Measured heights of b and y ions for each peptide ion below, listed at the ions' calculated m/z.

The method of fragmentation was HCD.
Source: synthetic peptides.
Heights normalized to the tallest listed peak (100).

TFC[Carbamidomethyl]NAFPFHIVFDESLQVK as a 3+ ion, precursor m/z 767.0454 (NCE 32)
147.113 19 y1
246.181 29 y2
249.123 52 b2
374.240 23 y3
409.154 15 b3
487.324 6 y4
523.197 3 b4
561.745 4 b9++
574.356 18 y5
594.234 12 b5
657.856 42 y11++
703.398 23 y6
731.390 6 y12++
779.917 96 y13++
818.425 32 y7
853.451 58 y14++
888.970 19 y15++
945.991 41 y16++
965.494 78 y8
1026.006 88 y17++
1064.562 100 y9
1177.646 52 y10
1314.705 27 y11
1461.774 13 y12
1558.826 41 y13

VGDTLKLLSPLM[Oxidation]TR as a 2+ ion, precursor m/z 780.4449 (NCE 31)
175.119 14 y1
272.124 14 b3
373.172 32 b4
486.256 41 b5
537.821 23 y9++
569.348 18 b11++
594.363 5 y10++
614.351 18 b6
633.339 45 y5
644.886 14 y11++
702.400 5 y12++
720.371 95 y6
727.435 64 b7
730.911 9 y13++
833.455 100 y7
840.519 41 b8
927.551 18 b9
946.539 100 y8
1074.634 45 y9
1187.718 9 y10

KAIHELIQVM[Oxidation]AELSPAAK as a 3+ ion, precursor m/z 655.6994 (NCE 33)
147.113 32 y1
200.139 17 b2
218.150 22 y2
289.187 4 y3
290.166 4 b5++
313.223 8 b3
346.708 19 b6++
386.240 100 y4
403.250 20 b7++
450.282 16 b4
467.279 58 b8++
473.272 48 y5
516.814 21 b9++
579.325 22 b5
586.356 44 y6
590.331 12 b10++
625.850 4 b11++
692.409 50 b6
715.398 42 y7
758.408 4 y14++
786.436 87 y8
790.429 7 b14++
805.493 52 b7
933.552 46 b8
1160.598 3 y11

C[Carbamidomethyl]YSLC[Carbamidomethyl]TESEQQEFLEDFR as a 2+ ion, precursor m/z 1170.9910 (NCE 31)
175.119 11 y1
322.187 100 y2
324.101 33 b2
411.133 64 b3
437.214 30 y3
566.257 25 y4
679.341 30 y5
826.409 29 y6
955.452 10 y7
1083.510 21 y8
1211.569 10 y9
1340.612 10 y10
1427.644 32 y11
1556.686 13 y12
1657.734 22 y13
1817.765 8 y14

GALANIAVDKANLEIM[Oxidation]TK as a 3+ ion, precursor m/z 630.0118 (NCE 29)
129.066 8 b2
147.113 21 y1
242.150 47 b3
248.160 8 y2
313.187 14 b4
395.196 12 y3
427.230 8 b5
508.280 9 y4
532.294 11 y9++
540.314 8 b6
589.808 18 y10++
611.351 11 b7
637.323 14 y5
639.342 21 y11++
674.861 100 y12++
731.403 33 y13++
750.407 9 y6
788.424 45 y14++
823.943 48 y15++
864.450 12 y7
880.485 12 y16++
935.487 11 y8
1063.582 3 y9
1178.609 8 y10
1277.677 3 y11
1348.714 3 y12

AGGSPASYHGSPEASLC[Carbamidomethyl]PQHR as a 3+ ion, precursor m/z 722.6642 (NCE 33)
129.066 18 b2
175.119 18 y1
186.087 19 b3
269.148 14 y4++
273.119 18 b4
312.178 11 y2
349.164 14 y5++
370.172 1 b5
405.706 2 y6++
440.236 5 y3
441.209 2 b6
449.222 8 y7++
484.740 5 y8++
535.239 1 b12++
537.289 100 y4
597.788 13 y10++
599.760 2 b13++
635.278 5 b14++
641.304 4 y11++
669.815 10 y12++
678.794 2 b15++
691.305 4 b8
697.320 65 y5
738.344 27 y13++
810.404 23 y6
819.876 7 y14++
828.363 4 b9
863.392 14 y15++
863.878 13 b18++
897.436 28 y7
898.910 10 y16++
947.437 72 y17++
968.473 21 y8
972.417 12 b11
990.953 2 y18++
1019.463 7 y19++
1047.974 14 y20++
1097.516 4 y9
1194.568 28 y10
1198.512 5 b13
1281.600 6 y11
1338.622 21 y12
1356.582 2 b15
1475.681 2 y13

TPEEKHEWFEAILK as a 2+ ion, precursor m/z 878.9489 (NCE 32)
147.113 61 y1
199.108 27 b2
260.197 87 y2
328.150 32 b3
444.318 24 y4
457.193 33 b4
573.361 12 y5
585.288 15 b5
586.809 13 y9++
650.856 17 y10++
657.293 34 b10++
692.812 100 b11++
715.377 15 y11++
720.429 16 y6
749.354 30 b12++
779.899 13 y12++
828.425 27 y13++
851.389 24 b7
906.508 25 y7
1035.551 27 y8
1037.469 13 b8
1172.610 50 y9
1184.537 18 b9
1300.705 16 y10
1384.617 30 b11
1497.701 18 b12

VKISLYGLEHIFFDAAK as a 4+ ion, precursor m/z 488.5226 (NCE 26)
147.113 5 y1
218.150 3 y2
228.171 2 b2
271.189 2 b5++
289.187 6 y3
352.721 2 b6++
397.545 2 y10+++
404.214 2 y4
428.287 5 b4
470.907 12 y12+++
474.751 9 y8++
539.272 10 y9++
541.371 17 b5
551.282 5 y5
570.824 2 b10++
595.814 8 y10++
618.005 6 y16+++
624.325 100 y11++
698.351 12 y6
705.856 30 y12++
761.456 2 b7
762.398 1 y13++
805.914 3 y14++
811.435 8 y7
948.494 4 y8
1077.536 2 y9